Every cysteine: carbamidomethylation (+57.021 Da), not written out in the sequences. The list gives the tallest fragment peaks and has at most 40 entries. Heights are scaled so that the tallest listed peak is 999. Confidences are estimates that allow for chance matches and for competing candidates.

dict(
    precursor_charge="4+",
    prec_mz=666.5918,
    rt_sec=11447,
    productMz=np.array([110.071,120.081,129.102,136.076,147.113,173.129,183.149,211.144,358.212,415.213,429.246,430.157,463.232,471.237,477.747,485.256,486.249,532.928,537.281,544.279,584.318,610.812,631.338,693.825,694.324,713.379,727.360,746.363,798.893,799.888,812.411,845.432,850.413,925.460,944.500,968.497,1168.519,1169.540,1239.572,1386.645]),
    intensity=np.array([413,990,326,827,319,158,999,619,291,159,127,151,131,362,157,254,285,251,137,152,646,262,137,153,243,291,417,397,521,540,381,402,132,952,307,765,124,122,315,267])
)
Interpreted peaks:
imm(H)	110.071
imm(F)	120.081
y1-H2O	129.102
imm(Y)	136.076
y1	147.113
internal IP-CO	183.149
internal IP	211.144
internal PLF	358.212
y3	415.213
internal PLFA	429.246
y8++	463.232
b4	471.237
y4	486.249
y14+++	532.928
internal PLFAD	544.279
b5	584.318
y12++	693.825
y12++ 13C	694.324
y6	713.379
y14++	798.893
b7	812.411
y8	925.460
b9	968.497
y10	1168.519
y11	1239.572
y12	1386.645
Best candidate: IYHGIPMVGVPLFADQPDNIAHMK
How sure: high
Not ruled out: none
Molecular formula: C122H187N31O32S2
Organism: Homo sapiens
Stretches of unproven order: I1-G4, P6-M7, V8-G9, P11-L12, D15-Q16, P17-D18, N19-I20, H22-M23

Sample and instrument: organism=Homo sapiens. Ions fragmented via HCD.